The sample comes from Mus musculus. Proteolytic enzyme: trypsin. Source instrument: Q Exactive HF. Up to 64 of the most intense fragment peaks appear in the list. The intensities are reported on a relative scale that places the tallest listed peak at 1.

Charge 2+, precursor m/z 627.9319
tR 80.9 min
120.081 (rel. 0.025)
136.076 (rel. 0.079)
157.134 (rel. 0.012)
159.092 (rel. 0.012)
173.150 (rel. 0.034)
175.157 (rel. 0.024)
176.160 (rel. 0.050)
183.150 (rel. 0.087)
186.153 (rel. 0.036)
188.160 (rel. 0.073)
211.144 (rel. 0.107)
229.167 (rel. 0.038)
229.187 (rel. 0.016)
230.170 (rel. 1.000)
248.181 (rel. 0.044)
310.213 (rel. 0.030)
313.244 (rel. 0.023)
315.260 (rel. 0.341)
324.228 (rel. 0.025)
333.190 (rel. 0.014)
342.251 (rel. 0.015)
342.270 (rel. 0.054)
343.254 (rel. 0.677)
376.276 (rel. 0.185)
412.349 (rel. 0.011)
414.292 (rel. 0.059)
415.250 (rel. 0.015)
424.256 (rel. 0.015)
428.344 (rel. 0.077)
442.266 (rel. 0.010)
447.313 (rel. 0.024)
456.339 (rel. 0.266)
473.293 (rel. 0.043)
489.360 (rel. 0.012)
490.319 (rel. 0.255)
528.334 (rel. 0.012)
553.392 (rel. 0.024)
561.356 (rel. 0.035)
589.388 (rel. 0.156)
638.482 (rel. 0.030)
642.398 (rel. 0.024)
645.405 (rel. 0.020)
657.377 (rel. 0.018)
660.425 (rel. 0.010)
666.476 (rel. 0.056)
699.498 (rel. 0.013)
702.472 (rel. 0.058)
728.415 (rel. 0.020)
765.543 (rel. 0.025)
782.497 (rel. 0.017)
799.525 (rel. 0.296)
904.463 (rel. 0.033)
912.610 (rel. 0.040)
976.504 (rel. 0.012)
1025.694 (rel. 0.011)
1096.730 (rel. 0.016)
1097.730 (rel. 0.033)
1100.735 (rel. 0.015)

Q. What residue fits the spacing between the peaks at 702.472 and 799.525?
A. Delta = 97.053; match: proline (P) (residue mass 97.053).

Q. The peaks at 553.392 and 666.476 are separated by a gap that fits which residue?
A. gap=113.084; residue=leucine or isoleucine (L/I); residue mass=113.084

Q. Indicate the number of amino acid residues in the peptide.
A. 7 residues long.

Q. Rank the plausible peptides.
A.
1. (tmt)-LLPLVNK(tmt), very strong, 99%

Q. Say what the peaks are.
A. int LP-CO at 183.150, int LP at 211.144, intact tag at 230.170, int PLV at 310.213, a1+ at 315.260, int LPL at 324.228, b1+ at 343.254, y1+ at 376.276, int PLVN at 424.256, a2+ at 428.344, b2+ at 456.339, y2-NH3+ at 473.293, y2+ at 490.319, b3+ at 553.392, y3+ at 589.388, a4+ at 638.482, b4+ at 666.476, y4+ at 702.472, b5+ at 765.543, y5-NH3+ at 782.497, y5+ at 799.525, y6+ at 912.610

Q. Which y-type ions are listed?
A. y1, y2, y3, y4, y5 and y6.